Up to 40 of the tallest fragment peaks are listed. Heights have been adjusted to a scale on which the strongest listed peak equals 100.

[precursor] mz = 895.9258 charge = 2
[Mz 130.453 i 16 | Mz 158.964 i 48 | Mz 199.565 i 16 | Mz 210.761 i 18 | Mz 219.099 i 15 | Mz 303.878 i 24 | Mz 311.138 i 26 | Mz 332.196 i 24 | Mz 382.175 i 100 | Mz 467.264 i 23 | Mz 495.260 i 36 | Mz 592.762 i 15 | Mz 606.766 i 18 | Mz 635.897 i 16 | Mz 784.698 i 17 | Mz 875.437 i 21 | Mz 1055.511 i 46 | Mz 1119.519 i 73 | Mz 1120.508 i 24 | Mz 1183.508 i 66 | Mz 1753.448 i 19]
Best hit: YFALLPAM[+15.9949]FM[+15.9949]ESNPK
Certainty: probable
Modified residues: oxidation on M8 and oxidation on M10 | Chemical formula: C83H123N17O23S2 | Error: -2.7 ppm | Bond coverage: 4 of 14 | From protein: Potassium-transporting ATPase ATP-binding subunit (kdpB, A0A060HPD2) | Protein positions: 625-639 | Precursor neutral mass: 1789.837 Da
Labelled peaks: 382.175 is b3 | 1119.519 is y10-CH4SO | 1183.508 is y10 | 495.260 is b4 | 311.138 is b2 | 332.196 is FAL internal | 467.264 is a4

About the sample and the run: The biological source of the sample is Nitrososphaera viennensis EN76. Sample details: strain: EN76; material: membrane fraction; medium: freshwater medium with ammonium chloride and pyruvate; setting: continuous bioreactor culture; extract: n-dodecyl-beta-D-maltoside solubilised membrane proteins, gel bands. Cleaved with trypsin. The peptides were measured on Q Exactive HF. Note that fragments of known charge are reported as if singly charged.